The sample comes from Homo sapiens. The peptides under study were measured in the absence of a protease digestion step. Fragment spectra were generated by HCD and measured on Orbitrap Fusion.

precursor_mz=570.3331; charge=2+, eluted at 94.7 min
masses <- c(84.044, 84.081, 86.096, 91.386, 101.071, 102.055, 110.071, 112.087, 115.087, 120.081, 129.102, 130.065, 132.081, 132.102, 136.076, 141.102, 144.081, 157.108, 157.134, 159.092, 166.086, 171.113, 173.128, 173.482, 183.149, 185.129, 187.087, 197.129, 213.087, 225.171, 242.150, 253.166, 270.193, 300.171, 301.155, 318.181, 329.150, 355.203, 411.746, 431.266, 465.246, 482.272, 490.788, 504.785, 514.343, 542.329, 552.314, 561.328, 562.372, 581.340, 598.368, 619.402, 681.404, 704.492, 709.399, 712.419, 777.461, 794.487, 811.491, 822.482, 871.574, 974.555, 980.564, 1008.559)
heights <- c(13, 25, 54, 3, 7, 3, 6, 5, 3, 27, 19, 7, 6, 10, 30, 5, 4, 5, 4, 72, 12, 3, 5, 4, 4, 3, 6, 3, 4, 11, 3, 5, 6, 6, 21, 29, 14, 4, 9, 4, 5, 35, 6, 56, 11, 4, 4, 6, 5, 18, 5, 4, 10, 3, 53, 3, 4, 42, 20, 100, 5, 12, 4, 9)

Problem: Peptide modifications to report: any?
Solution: Nope.

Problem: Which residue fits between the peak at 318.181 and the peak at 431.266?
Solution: The separation is 113.085, consistent with leucine or isoleucine (L/I) at residue mass 113.084.

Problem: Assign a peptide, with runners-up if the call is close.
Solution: RLPDVQLWL, 99%

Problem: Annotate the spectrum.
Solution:
mz,ion
132.102,y1
318.181,y2
431.266,y3
270.193,b2
482.272,b4
581.340,b5
709.399,b6
355.203,b6²⁺
822.482,b7
411.746,b7²⁺
1008.559,b8
504.785,b8²⁺
300.171,y2-H2O
253.166,b2-NH3
465.246,b4-NH3
681.404,a6
794.487,a7
980.564,a8
561.328,precursor-H2O²⁺
213.087,int(PD)
242.150,int(QL)
84.044,imm. Q-NH3
86.096,imm. L/I
101.071,imm. Q
112.087,imm. R-NH3
159.092,imm. W

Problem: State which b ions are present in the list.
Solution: b2, b4, b5, b6, b7 and b8.

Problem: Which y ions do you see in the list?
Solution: y1, y2 and y3.

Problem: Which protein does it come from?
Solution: Inhibin beta E chain (INHBE, P58166), residues 2 to 10.